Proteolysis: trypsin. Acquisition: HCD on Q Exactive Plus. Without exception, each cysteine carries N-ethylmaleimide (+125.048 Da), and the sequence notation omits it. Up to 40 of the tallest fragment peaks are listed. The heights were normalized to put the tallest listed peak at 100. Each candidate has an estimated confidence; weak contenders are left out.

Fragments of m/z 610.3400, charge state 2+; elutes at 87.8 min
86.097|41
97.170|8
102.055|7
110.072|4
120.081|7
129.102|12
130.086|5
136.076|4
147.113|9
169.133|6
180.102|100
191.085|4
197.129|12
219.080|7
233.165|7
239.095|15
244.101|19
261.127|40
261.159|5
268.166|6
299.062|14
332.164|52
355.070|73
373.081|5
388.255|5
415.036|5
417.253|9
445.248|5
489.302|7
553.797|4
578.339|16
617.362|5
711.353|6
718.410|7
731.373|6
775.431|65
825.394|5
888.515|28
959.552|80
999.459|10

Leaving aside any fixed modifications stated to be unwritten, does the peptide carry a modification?
Yes. Reportable: oxidation on M2.

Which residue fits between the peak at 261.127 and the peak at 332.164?
Difference 71.037, in line with alanine (A) (residue mass 71.037).

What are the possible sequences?
LM(ox)AIGTQTGALK [almost certain, 99%]

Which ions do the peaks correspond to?
86.097 -> imm. L/I; 129.102 -> y1-H2O; 130.086 -> y1-NH3; 147.113 -> y1; 191.085 -> internal M(ox)A-CO; 197.129 -> b2-CH4SO; 219.080 -> internal M(ox)A; 261.127 -> b2; 268.166 -> b3-CH4SO; 332.164 -> b3; 388.255 -> y4; 417.253 -> a4; 445.248 -> b4; 489.302 -> y5; 553.797 -> y11++; 578.339 -> p-CH4SO++; 617.362 -> y6; 718.410 -> y7; 731.373 -> b7; 775.431 -> y8; 888.515 -> y9; 959.552 -> y10

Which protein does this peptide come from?
Lethal(2) giant larvae protein (l(2)gl, P08111), residues 49 to 60.